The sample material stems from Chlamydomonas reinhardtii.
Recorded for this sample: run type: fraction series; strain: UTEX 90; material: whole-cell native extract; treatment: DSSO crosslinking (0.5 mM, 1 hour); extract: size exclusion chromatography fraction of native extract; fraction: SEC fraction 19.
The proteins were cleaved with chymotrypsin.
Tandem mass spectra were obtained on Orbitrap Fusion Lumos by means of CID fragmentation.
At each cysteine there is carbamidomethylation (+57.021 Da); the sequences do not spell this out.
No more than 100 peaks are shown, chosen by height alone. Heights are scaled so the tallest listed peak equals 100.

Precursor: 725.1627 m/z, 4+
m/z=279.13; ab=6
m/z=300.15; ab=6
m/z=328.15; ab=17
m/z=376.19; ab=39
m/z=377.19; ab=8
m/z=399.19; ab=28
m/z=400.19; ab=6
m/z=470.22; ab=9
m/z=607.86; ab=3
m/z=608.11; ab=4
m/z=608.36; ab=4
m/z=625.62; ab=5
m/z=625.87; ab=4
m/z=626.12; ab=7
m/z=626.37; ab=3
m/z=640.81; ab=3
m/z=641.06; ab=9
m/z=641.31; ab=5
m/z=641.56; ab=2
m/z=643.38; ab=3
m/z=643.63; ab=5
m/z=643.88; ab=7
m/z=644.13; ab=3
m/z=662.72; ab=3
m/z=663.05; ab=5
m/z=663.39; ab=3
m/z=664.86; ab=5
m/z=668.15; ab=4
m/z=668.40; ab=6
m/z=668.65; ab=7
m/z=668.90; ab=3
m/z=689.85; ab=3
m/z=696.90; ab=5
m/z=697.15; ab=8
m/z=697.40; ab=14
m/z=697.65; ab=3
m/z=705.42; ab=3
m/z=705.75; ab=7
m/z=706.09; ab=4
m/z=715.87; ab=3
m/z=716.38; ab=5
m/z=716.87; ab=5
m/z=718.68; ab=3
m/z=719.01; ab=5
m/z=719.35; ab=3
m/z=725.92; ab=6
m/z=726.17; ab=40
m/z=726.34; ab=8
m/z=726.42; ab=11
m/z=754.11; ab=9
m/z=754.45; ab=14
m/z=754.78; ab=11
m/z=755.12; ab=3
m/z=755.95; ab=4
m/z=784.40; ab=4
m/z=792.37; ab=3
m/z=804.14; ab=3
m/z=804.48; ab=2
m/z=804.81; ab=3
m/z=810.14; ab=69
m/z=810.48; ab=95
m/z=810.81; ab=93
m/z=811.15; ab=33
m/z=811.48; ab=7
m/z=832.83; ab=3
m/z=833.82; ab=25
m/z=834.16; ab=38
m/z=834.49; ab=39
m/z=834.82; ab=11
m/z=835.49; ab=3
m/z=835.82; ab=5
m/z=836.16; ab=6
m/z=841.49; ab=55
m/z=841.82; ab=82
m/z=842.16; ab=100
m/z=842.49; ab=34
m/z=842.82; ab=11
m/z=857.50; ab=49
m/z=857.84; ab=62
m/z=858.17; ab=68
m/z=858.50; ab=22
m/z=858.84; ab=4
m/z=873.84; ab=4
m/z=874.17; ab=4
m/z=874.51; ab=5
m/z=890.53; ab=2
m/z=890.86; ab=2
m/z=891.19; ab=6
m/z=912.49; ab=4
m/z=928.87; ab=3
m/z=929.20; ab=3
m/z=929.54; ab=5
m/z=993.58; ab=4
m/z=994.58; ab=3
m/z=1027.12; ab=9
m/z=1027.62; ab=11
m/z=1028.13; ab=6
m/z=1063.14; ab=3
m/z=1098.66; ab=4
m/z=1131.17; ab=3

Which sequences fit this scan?
[Acetyl]-ADVAAPAPAKSPAAKKAAKAKKVATHPPY (0.99)

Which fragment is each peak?
279.13 [y2], 300.15 [a3], 328.15 [b3], 376.19 [y3], 377.19 [y3+i], 399.19 [b4], 400.19 [b4+i], 470.22 [b5], 643.38 [y26⁴⁺], 643.63 [y26⁴⁺+i], 643.88 [y26⁴⁺+2i], 644.13 [y26⁴⁺+3i], 662.72 [b21³⁺], 663.05 [b21³⁺+i], 663.39 [b21³⁺+2i], 668.15 [y27⁴⁺], 668.40 [y27⁴⁺+i], 668.65 [y27⁴⁺+2i], 668.90 [y27⁴⁺+3i], 696.90 [y28⁴⁺], 697.15 [y28⁴⁺+i], 697.40 [y28⁴⁺+2i], 697.65 [y28⁴⁺+3i], 705.42 [b22³⁺], 705.75 [b22³⁺+i], 706.09 [b22³⁺+2i], 754.11 [y22³⁺], 754.45 [y22³⁺+i], 754.78 [y22³⁺+2i], 755.12 [y22³⁺+3i], 784.40 [y7], 810.14 [y24³⁺], 810.48 [y24³⁺+i], 810.81 [y24³⁺+2i], 811.15 [y24³⁺+3i], 833.82 [y25³⁺], 834.16 [y25³⁺+i], 834.49 [y25³⁺+2i], 834.82 [y25³⁺+3i], 841.49 [b26³⁺], 841.82 [b26³⁺+i], 842.16 [b26³⁺+2i], 842.49 [b26³⁺+3i], 857.50 [y26³⁺], 857.84 [y26³⁺+i], 858.17 [y26³⁺+2i], 858.50 [y26³⁺+3i], 873.84 [b27³⁺], 874.17 [b27³⁺+i], 874.51 [b27³⁺+2i], 890.53 [y17²⁺], 912.49 [y8], 928.87 [y28³⁺], 929.20 [y28³⁺+i], 929.54 [y28³⁺+2i], 993.58 [b21²⁺]